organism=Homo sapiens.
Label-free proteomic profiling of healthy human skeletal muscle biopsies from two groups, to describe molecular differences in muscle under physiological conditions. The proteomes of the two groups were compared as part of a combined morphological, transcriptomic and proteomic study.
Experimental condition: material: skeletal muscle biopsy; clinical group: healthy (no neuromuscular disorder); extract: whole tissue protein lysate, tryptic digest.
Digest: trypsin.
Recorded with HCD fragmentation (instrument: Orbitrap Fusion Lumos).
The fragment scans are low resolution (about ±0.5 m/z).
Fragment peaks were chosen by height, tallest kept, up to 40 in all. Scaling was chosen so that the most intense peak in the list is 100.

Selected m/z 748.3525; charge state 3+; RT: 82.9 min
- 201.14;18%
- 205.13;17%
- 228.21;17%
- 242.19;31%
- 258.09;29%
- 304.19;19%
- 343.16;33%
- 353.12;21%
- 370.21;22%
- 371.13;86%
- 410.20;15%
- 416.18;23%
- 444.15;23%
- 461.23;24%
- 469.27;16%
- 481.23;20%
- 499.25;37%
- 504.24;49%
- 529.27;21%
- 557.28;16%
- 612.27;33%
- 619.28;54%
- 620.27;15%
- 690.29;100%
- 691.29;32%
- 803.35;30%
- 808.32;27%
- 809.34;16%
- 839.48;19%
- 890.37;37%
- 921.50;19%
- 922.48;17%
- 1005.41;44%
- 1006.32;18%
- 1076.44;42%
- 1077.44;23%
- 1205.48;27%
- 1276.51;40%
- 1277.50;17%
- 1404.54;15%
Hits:
* [Formyl]-NDLQLQVQAEADSLADAEER, probability 80%
* something else, probability 20%
Measured neutral mass: 2242.036 Da
Peak identities: 690.29: y6 | 371.13: b3 | 619.28: y5 | 504.24: y4 | 1005.41: y9 | 1076.44: y10 | 1276.51: y12 | 890.37: y8 | 499.25: b4 | 343.16: a3 | 612.27: b5 | 691.29: y6 M+1 | 803.35: y7 | 258.09: b2 | 1205.48: y11 | 416.18: y3-NH3 | 1077.44: y10 M+1 | 353.12: b3-H2O | 481.23: b4-H2O | 304.19: y2 | 839.48: b7 | 1006.32: y9 M+1 | 1277.50: y12 M+1 | 620.27: y5 M+1 | 1404.54: y13